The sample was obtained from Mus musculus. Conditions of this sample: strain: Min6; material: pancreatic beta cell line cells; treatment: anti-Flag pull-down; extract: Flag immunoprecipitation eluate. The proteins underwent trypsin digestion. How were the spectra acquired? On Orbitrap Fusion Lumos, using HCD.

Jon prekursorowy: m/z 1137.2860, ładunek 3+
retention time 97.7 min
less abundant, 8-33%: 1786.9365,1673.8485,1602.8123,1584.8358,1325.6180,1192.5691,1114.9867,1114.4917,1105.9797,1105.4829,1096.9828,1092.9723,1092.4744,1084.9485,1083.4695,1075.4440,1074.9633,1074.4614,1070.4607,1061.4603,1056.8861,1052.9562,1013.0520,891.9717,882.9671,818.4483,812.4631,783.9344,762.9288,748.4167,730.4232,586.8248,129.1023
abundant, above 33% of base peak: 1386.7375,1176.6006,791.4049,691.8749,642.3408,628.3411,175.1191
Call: KLPPLPSLTSQPHQVLASEPIPFSDLQQVSR - 0.90
Modifications: none; Chemical formula: C154H249N41O46; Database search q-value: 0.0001; Stretches of unproven order: K1-L2, P3-Q14, S18-E19, P20-I21, P22-D25, L26-S30
Marked peaks: 175.1191 -> y1 | 730.4232 -> y6 | 1176.6006 -> y10 | 1386.7375 -> y12 | 1602.8123 -> y14 | 1673.8485 -> y15 | 1786.9365 -> y16 | 1584.8358 -> y29^2 | 762.9288 -> b14^2 | 812.4631 -> b15^2